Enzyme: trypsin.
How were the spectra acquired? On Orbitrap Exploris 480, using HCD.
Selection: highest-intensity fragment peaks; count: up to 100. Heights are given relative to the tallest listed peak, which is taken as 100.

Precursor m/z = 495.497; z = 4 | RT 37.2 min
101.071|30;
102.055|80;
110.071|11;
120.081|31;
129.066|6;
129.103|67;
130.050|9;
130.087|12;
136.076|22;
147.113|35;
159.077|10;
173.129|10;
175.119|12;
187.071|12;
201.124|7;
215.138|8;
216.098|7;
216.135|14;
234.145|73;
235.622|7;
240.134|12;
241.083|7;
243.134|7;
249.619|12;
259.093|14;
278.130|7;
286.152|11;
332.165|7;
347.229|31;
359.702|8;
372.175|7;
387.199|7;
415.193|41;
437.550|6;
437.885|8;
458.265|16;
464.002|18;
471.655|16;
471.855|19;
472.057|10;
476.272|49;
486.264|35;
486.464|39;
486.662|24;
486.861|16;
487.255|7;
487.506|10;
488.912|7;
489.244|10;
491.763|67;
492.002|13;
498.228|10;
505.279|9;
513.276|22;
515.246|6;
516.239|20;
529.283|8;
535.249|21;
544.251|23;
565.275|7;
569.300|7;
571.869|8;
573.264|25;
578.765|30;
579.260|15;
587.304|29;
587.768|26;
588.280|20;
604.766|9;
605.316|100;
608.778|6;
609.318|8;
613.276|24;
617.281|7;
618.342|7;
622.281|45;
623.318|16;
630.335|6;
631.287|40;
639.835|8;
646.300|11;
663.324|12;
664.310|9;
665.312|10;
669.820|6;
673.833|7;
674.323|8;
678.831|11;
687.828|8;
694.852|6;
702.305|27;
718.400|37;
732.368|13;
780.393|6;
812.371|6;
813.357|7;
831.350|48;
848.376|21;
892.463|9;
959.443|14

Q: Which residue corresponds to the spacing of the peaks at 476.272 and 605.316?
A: The spacing of 129.044 matches glutamate (E), whose residue mass is 129.043.

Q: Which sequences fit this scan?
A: REETGEEKQSSLEEISK
Estimated confidence: confident, 99%
Alternatives: -

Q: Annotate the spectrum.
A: 605.316 y5; 102.055 E immonium; 234.145 y2; 129.103 y1-H2O; 476.272 y4; 831.350 b7; 622.281 b11-H2O²⁺; 415.193 b3; 631.287 b11²⁺; 718.400 y6; 147.113 y1; 347.229 y3; 101.071 Q immonium; 578.765 b10-H2O²⁺; 587.304 y5-H2O; 702.305 b6; 587.768 b10²⁺; 573.264 b5; 544.251 b9²⁺; 535.249 b9-H2O²⁺; 516.239 b4; 458.265 y4-H2O; 579.260 b10-NH3²⁺; 259.093 int. EE; 959.443 b8; 216.135 y2-H2O; 732.368 y13²⁺; 130.087 y1-NH3; 249.619 b4-H2O²⁺; 187.071 int. GE; 678.831 b12-H2O²⁺; 286.152 b2; 159.077 int. TG; 173.129 int. SL-CO; 498.228 b4-H2O; 892.463 y8; 359.702 y6²⁺; 687.828 b12²⁺; 215.138 int. LE-CO; 372.175 int. LEE; 241.083 int. EE-H2O; 278.130 b5-H2O²⁺; 201.124 int. SL; 565.275 y15³⁺; 216.098 int. QS; 243.134 int. LE; 387.199 a3; 630.335 y11-H2O²⁺; 694.852 y12-H2O²⁺; 515.246 int. EEKQ